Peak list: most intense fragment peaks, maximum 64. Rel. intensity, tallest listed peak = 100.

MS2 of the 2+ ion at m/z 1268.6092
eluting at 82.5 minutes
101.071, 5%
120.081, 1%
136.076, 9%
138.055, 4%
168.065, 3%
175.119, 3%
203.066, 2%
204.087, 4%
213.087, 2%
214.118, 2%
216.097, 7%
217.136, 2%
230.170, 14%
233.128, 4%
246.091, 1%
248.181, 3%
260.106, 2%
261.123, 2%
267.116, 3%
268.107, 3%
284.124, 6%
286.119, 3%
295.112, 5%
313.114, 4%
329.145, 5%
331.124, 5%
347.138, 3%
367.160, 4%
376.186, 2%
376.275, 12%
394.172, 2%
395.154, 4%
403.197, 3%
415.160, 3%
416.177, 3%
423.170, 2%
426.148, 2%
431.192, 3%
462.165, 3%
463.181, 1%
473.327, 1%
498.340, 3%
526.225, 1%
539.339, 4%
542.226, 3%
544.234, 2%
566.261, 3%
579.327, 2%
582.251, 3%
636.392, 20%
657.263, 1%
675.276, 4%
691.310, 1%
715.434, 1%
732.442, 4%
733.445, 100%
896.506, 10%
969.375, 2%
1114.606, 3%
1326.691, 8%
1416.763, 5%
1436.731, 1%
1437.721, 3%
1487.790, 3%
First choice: GGVDSQMYMIQPDAFYPPYK(tmt)
How sure: secure
Molecular formula: C114[13C]4H171N24[15N]O33S2; Monoisotopic mass: 2535.2017 Da; Intensity explained: 78%; Backbone bonds with an ion: 13 of 19; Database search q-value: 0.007; Measured neutral mass: 2535.204 Da
Assignments:
mz,ion
733.445,y4
636.392,y3
230.170,tag ion
376.275,y1
896.506,y5
136.076,immonium Y
1326.691,y9
216.097,SQ internal
284.124,PDA internal
331.124,DSQ internal
329.145,b4
295.112,MY internal
101.071,immonium Q
313.114,DSQ-H2O internal
233.128,YP-CO internal
675.276,b7
539.339,y2
1114.606,y7
267.116,MY-CO internal
1437.721,y10-NH3
431.192,PDAF internal
347.138,SQM internal
416.177,b5
462.165,DSQM internal
214.118,b3
261.123,YP internal
426.148,MYM internal
969.375,b9
544.234,b6
213.087,PD internal
203.066,DS internal
423.170,QMY internal
260.106,QM internal
691.310,PDAFYP internal
120.081,immonium F
715.434,y4-H2O
1436.731,y10-H2O
657.263,b7-H2O
526.225,b6-H2O

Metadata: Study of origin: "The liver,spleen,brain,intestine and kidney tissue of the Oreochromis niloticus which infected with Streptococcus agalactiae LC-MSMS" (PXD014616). This one is from Oreochromis niloticus niloticus. Tissue lysis in urea/SDS, reduction, alkylation, trypsin digestion, TMT labelling, pooling, high-pH reversed-phase fractionation, then nanoLC C18 with Q Exactive MS/MS (m/z 350-1300). Sample details: fraction: 10. Digestion of the proteins employed trypsin. Fragmentation by HCD; spectra measured on Q Exactive.